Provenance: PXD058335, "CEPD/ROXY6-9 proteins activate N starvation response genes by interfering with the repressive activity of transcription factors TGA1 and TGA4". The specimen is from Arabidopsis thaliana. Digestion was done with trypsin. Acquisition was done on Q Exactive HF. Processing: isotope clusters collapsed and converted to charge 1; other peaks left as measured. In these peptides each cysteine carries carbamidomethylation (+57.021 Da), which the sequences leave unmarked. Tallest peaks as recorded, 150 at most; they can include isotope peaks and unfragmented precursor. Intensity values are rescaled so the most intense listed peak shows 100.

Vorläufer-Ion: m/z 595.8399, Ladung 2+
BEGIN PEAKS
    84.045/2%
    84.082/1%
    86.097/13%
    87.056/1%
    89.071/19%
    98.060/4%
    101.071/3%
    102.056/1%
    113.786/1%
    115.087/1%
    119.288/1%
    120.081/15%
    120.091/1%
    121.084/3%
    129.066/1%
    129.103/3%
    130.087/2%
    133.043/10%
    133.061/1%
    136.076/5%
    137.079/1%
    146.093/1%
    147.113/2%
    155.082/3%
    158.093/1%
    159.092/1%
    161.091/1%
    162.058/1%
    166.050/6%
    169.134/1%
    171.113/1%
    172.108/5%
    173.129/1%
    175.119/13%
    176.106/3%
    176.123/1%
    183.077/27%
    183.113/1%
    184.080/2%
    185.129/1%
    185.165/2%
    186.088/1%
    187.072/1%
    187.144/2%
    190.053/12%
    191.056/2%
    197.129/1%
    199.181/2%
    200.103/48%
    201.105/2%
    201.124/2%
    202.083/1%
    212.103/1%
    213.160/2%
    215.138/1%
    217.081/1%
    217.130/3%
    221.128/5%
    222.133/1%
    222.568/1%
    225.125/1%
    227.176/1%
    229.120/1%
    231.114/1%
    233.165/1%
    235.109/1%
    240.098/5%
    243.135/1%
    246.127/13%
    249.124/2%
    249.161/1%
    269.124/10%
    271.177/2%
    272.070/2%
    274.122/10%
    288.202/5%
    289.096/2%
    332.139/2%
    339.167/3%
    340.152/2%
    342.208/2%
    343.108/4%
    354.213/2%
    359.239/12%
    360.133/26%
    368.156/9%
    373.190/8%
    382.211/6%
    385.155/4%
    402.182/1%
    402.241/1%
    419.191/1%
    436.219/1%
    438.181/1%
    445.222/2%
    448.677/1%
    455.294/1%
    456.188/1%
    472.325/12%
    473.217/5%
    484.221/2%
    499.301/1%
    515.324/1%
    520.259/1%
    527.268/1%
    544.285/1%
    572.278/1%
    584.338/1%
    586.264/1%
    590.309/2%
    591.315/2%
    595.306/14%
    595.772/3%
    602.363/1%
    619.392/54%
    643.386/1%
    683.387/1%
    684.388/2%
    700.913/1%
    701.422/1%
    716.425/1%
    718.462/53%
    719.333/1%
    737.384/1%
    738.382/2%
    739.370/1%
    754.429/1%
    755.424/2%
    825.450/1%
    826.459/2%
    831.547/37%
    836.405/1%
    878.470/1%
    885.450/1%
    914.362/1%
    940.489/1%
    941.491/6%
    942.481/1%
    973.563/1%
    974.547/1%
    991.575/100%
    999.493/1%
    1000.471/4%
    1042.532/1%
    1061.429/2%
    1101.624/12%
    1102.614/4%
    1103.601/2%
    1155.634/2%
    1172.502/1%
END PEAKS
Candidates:
- AQCLVFLALR (0.99)
Mods: only the fixed ones
Molecular formula: C54H91N15O13S
Calculated monoisotopic mass: 1189.6641 Da
Mass error: +0.9 ppm
Explained intensity: 69%
Backbone bonds with an ion: 8 of 9
Precursor neutral mass: 1189.665 Da
Fragment assignments: 84.045 is Imm-Q-NH3, 86.097 is Imm-L/I, 101.071 is Imm-Q, 120.081 is Imm-F, 121.084 is Imm-F isotope, 133.043 is Imm-C(cam), 158.093 is y1-NH3, 172.108 is a2, 175.119 is y1, 176.123 is y1 isotope, 183.077 is b2-NH3, 184.080 is b2-NH3 isotope, 185.129 is LA internal, 185.165 is LV-CO internal, 200.103 is b2, 201.105 is b2 isotope, 213.160 is LV internal, 246.127 is CL-CO internal, 271.177 is y2-NH3, 274.122 is CL internal, 288.202 is y2, 289.096 is QC internal, 332.139 is a3, 343.108 is b3-NH3, 359.239 is y3, 360.133 is b3, 373.190 is CLV internal, 402.182 is QCL internal, 445.222 is a4, 455.294 is y4-NH3, 456.188 is b4-NH3, 472.325 is y4, 473.217 is b4, 520.259 is CLVF internal, 602.363 is y5-NH3, 619.392 is y5, 718.462 is y6, 831.547 is y7, 974.547 is y8-NH3, 991.575 is y8, 1102.614 is y9-NH3